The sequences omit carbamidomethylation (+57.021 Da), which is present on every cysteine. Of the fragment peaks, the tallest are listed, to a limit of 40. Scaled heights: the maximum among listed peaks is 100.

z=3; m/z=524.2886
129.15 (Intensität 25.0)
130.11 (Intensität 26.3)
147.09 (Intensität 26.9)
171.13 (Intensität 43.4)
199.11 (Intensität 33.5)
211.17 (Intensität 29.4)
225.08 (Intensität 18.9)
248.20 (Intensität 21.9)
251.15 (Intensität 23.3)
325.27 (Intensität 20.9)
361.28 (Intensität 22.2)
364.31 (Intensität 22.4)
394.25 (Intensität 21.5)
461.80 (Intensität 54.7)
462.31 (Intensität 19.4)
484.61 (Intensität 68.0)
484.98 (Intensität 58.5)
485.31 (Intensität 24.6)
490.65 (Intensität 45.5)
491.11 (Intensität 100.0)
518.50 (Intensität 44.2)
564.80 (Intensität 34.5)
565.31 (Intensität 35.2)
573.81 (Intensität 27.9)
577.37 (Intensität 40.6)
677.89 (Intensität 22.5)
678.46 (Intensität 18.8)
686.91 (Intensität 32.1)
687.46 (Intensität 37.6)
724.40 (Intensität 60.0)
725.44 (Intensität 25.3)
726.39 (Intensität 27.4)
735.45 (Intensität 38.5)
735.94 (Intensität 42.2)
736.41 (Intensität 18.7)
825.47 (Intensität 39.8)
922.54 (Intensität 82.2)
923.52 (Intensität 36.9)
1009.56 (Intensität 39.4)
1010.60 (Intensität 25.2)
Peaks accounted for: 129.15 [y1-H2O+], 130.11 [y1-NH3+], 147.09 [y1+], 171.13 [a2+], 199.11 [b2+], 248.20 [y2+], 325.27 [b6++], 361.28 [y3+], 461.80 [y8++], 490.65 [y13+++], 518.50 [p-H2O+++], 573.81 [y10++], 577.37 [y5+], 677.89 [y12-H2O++], 686.91 [y12++], 724.40 [y6+], 725.44 [y6+ iso1], 726.39 [y13-H2O++], 735.45 [y13++], 825.47 [y7+], 922.54 [y8+], 923.52 [y8+ iso1], 1009.56 [y9+], 1010.60 [y9+ iso1]
Hits:
1) TPLIHSPTFSELTK (very high, 99%)
PTMs: none
Formula: C72H115N17O22
Calculated mass: 1569.8403 Da
Backbone bonds with an ion: 11 of 13
Precursor neutral mass: 1569.844 Da

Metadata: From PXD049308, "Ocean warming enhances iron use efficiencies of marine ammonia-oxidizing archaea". The sample derives from Nitrosopumilus maritimus SCM1. Conditions of this sample: strain: SCM1; material: whole cells; medium: trace metal clean medium with 1 mM ammonia. Protein cleavage by trypsin. The peptides were measured on Orbitrap Fusion. Fragment m/z values are accurate only to about 0.5.